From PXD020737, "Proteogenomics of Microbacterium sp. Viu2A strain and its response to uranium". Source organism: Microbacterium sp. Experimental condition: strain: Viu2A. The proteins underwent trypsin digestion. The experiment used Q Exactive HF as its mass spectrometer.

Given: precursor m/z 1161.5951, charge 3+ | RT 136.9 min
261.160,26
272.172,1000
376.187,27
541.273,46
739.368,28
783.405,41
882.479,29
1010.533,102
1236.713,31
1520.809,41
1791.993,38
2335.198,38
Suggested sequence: FLDTGETLTDDDLAAIAANDAILLGAVGGKPGDPR
Conf.: fairly confident, 90%
Alternatives: n/a
Modified residues: none
Precursor mass error: +1.7 ppm
Matched intensity: 93%
Cleavages seen: 9 of 34
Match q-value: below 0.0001
Neutral mass: 3481.763 Da
Fragment matches: {"b2": 261.160, "y2": 272.172, "b3": 376.187, "y5": 541.273, "y8": 783.405, "y9": 882.479, "y11": 1010.533, "y13": 1236.713, "y19": 1791.993}